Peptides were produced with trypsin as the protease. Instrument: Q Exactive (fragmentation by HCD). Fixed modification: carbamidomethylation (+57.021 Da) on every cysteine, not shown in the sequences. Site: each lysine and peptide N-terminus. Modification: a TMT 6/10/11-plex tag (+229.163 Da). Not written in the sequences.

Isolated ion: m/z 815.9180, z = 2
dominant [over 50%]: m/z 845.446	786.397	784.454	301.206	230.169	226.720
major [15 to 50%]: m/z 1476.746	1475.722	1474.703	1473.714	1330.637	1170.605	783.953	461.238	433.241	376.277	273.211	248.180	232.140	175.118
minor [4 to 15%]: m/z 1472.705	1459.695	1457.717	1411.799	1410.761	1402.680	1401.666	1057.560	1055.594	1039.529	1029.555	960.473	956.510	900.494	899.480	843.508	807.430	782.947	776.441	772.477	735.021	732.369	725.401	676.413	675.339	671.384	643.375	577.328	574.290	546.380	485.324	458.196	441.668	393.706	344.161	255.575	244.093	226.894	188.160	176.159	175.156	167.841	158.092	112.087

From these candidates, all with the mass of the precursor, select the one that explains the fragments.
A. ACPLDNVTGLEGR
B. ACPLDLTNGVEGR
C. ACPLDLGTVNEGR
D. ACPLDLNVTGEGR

Option C.

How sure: high, 99%
Peak labels:
112.087  immonium R-17
158.092  y1-17
175.118  y1
230.169  cleaved tag
232.140  y2
244.093  internal-NE
273.211  a1
301.206  b1
344.161  y3-17
433.241  a2
458.196  y4-17
461.238  b2
574.290  y5
643.375  a4
671.384  b4
675.339  y6
732.369  y7
786.397  b5
845.446  y8
899.480  b6
900.494  b6 13C
956.510  b7
960.473  y9
1029.555  a8
1039.529  b8-18
1057.560  b8
1170.605  y11
1330.637  y12